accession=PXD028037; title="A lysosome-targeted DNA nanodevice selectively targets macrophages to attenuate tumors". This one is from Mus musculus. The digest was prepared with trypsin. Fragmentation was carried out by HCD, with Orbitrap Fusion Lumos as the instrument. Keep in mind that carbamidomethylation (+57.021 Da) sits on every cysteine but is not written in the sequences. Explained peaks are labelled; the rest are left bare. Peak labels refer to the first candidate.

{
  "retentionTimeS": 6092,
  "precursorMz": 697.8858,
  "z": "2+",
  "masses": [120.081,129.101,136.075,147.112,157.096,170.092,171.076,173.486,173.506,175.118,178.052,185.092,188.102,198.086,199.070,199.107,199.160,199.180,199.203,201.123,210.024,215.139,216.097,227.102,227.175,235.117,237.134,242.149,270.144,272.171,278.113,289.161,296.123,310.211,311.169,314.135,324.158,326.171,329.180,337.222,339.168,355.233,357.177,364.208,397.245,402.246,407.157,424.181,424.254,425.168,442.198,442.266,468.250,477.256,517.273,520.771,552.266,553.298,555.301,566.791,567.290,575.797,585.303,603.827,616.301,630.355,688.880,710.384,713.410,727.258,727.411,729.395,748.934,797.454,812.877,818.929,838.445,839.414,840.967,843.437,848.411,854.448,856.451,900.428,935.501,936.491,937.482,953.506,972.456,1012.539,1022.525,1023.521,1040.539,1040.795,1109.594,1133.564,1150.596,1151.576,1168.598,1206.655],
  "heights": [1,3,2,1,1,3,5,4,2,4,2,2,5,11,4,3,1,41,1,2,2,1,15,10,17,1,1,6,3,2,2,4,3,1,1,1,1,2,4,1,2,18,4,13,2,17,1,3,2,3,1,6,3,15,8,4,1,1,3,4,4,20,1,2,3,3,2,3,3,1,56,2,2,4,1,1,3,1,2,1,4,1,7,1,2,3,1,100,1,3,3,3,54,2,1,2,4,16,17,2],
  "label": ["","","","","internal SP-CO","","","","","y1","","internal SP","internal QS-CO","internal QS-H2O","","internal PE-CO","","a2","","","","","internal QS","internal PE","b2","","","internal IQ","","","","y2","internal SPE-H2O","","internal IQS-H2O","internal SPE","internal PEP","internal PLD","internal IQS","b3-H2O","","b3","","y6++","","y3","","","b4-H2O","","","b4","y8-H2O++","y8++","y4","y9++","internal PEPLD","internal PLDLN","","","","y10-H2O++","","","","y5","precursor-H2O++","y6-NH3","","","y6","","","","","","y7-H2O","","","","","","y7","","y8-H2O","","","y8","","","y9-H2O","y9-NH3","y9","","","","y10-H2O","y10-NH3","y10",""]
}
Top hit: LIQSPEPLDLNR 99%
Modified residues: none
Calculated mass: 1393.7565 Da
Mass error: +0.4 ppm
Intensity explained: 81%
Cleavages seen: 10 of 11
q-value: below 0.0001
Organism: Mus musculus
Measured neutral mass: 1393.757 Da